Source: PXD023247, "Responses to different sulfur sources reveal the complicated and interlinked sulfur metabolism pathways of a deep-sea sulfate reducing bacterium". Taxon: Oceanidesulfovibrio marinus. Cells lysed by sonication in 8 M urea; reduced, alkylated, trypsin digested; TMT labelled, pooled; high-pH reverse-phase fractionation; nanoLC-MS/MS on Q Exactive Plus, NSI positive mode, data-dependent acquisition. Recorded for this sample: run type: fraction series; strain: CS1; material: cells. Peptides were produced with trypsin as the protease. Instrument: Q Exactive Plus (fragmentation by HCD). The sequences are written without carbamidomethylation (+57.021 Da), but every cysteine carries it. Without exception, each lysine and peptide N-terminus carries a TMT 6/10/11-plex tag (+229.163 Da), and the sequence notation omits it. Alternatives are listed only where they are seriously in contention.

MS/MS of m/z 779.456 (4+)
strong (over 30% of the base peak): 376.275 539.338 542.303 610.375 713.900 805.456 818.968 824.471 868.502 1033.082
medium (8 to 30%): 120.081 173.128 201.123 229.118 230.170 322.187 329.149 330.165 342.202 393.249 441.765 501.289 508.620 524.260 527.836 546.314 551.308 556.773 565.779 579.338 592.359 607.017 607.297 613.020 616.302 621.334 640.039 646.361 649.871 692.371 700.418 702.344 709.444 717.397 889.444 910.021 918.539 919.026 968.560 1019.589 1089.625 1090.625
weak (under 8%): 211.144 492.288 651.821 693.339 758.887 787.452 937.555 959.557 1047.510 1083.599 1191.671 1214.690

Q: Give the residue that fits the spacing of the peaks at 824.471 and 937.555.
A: The spacing of 113.084 matches leucine or isoleucine (L/I), whose residue mass is 113.084.

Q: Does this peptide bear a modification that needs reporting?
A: No, none to report.

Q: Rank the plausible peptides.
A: VGDPVKEDQPLVTVELLDVAYK
Match confidence: 0.99

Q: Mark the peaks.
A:
| m/z | ion |
|---|---|
| 376.275 | y1+ |
| 539.338 | y2+ |
| 610.375 | y3+ |
| 709.444 | y4+ |
| 824.471 | y5+ |
| 937.555 | y6+ |
| 501.289 | b3+ |
| 527.836 | b6++ |
| 592.359 | b7++ |
| 649.871 | b8++ |
| 713.900 | b9++ |
| 818.968 | b11++ |
| 868.502 | b12++ |
| 919.026 | b13++ |
| 968.560 | b14++ |
| 1033.082 | b15++ |
| 1089.625 | b16++ |
| 910.021 | b13-H2O++ |
| 959.557 | b14-H2O++ |
| 173.128 | internal VT-CO |
| 201.123 | internal VT |
| 211.144 | internal PL |
| 229.118 | internal VE |
| 330.165 | internal TVE |
| 342.202 | internal VEL |
| 230.170 | intact tag |

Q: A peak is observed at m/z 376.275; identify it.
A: You are looking at y1+ at m/z 376.275, which corresponds to the last residue (K), charge 1+.

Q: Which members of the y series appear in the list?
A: y1, y2, y3, y4, y5 and y6.

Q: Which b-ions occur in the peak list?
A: b3, b6, b7, b8, b9, b11, b12, b13, b14, b15 and b16.